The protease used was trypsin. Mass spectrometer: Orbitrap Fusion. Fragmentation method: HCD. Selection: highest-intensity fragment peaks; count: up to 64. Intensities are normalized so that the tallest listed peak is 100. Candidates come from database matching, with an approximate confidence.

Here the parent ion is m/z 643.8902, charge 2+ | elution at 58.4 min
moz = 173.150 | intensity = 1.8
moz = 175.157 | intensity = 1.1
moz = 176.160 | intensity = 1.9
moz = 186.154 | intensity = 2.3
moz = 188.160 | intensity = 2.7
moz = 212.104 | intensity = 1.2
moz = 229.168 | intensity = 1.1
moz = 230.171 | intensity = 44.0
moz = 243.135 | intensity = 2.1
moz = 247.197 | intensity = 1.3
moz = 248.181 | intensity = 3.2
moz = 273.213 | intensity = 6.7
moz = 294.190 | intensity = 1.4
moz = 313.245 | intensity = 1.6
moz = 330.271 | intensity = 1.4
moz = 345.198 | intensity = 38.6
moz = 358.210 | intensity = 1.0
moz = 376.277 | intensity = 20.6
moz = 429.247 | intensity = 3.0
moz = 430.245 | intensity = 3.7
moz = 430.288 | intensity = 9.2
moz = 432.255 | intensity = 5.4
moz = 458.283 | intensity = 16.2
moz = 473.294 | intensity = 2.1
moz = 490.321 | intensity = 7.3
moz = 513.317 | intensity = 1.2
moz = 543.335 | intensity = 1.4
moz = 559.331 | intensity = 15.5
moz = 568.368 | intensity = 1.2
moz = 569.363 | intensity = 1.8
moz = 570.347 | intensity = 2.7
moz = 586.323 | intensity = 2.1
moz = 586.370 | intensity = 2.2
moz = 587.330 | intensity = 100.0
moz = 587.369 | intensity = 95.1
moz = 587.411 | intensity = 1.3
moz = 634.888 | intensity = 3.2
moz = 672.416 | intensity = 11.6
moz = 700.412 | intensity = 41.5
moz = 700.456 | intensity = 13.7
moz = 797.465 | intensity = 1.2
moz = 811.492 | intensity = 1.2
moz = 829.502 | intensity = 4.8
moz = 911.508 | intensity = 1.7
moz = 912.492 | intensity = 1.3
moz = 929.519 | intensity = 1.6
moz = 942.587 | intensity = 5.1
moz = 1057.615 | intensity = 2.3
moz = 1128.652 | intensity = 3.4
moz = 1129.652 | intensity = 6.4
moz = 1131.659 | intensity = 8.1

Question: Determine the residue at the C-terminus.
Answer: K = lysine.

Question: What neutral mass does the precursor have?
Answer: 1285.766 Da, the result of (m/z minus 1.00728) times 2.

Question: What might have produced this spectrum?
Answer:
1. (tmt)-DLEIPNK(tmt), 0.99

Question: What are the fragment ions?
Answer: 212.104 is internal PN; 230.171 is cleaved tag; 243.135 is internal LE; 345.198 is b1; 376.277 is y1; 430.288 is a2; 458.283 is b2; 473.294 is y2-NH3; 490.321 is y2; 559.331 is a3; 569.363 is y3-H2O; 570.347 is y3-NH3; 587.330 is b3; 587.369 is y3; 634.888 is p-H2O²⁺; 672.416 is a4; 700.412 is b4; 700.456 is y4; 797.465 is b5; 811.492 is y5-H2O; 829.502 is y5; 911.508 is b6; 942.587 is y6

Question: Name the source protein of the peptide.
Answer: Bent, isoform F (bt, D1YSG0), residues 1160 to 1166; number of other genes with the same peptide: 1.

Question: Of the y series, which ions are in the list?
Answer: y1, y2, y3, y4, y5 and y6.

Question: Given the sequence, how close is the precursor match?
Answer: A theoretical m/z of 643.8896 puts the error at +0.9 ppm.

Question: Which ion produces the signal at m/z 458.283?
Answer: You are looking at b2 at m/z 458.283, which corresponds to the first 2 residues (DL), charge 1+.